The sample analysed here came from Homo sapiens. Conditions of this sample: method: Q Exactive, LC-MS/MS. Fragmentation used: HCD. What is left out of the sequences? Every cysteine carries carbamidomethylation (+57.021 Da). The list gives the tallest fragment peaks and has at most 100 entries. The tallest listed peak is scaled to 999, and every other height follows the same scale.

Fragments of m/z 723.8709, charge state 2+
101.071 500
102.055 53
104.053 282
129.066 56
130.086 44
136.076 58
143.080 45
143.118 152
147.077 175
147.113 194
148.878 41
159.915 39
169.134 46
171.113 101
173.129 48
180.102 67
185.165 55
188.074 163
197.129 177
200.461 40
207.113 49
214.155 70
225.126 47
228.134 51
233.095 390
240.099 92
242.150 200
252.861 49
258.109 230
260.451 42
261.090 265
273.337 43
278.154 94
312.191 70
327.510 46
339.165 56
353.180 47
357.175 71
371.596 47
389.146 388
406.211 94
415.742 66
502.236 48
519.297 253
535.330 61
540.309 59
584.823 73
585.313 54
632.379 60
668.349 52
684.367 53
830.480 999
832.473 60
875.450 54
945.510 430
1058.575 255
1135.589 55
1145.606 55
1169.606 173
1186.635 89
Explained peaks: 147.113 y1 | 278.154 y2 | 406.211 y3 | 519.297 y4 | 632.379 y5 | 830.480 y7 | 415.742 y7^2 | 945.510 y8 | 1058.575 y9 | 1186.635 y10 | 261.090 b2 | 389.146 b3 | 502.236 b4 | 1169.606 b10 | 130.086 y1-NH3 | 584.823 y10-H2O^2 | 585.313 y10-NH3^2 | 233.095 a2 | 214.155 int(QL-CO) | 240.099 int(EQ-H2O) | 242.150 int(QL) | 258.109 int(EQ) | 312.191 int(PTL) | 357.175 int(QLD) | 101.071 immonium Q | 102.055 immonium E | 104.053 immonium M
Proposed peptides:
  MEQLDPTLLQMK | 99%
Elemental formula: C62H107N15O20S2
Explained intensity: 72%
From protein: Transcriptional repressor CTCF (CTCF, P49711)
Protein positions: 63-74
Organism: Homo sapiens